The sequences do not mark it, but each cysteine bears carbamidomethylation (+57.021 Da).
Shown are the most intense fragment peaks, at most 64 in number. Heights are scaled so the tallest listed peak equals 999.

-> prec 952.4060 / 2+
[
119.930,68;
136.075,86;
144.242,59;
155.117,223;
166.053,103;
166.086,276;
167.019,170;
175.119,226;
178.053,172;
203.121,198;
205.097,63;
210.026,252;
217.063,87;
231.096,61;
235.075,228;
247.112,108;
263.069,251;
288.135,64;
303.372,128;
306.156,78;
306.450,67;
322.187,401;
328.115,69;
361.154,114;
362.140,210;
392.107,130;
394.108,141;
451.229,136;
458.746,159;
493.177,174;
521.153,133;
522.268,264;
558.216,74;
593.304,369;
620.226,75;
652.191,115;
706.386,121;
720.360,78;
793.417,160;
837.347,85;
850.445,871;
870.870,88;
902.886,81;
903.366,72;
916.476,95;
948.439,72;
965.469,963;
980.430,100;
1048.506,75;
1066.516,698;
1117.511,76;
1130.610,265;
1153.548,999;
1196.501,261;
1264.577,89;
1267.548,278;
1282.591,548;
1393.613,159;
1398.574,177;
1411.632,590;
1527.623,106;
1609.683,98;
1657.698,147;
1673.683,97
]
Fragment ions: 175.119 [y_1 +R] | 306.156 [y_2 +M] | 980.430 [y_8] | 1196.501 [y_10 +TD] | 1267.548 [y_11 +A] | 1398.574 [y_12 +M] | 1527.623 [y_13 +E] | 205.097 [b_2 +FG] | 288.135 [b_3-H2O]
Ranking:
1. FGTAEMATDDLTTEDMR | 90%
Molecular formula: C77H122N20O32S2 | Calculated mass: 1902.7975 Da | Error: -0.1 ppm | Intensity explained: 10% | Bonds covered: 8 of 16
Likely interfering peptide: VM[Oxidation]NMEESNNGSLSAEFK, charge 2, m/z 951.91; its peaks: 247.112 [b_2] | 361.154 [b_3] | 1066.516 [y_10] | 1153.548 [y_11] | 1282.591 [y_12] | 1411.632 [y_13]

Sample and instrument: The proteins underwent trypsin digestion. The measurements used Q Exactive as the mass spectrometer and HCD for fragmentation.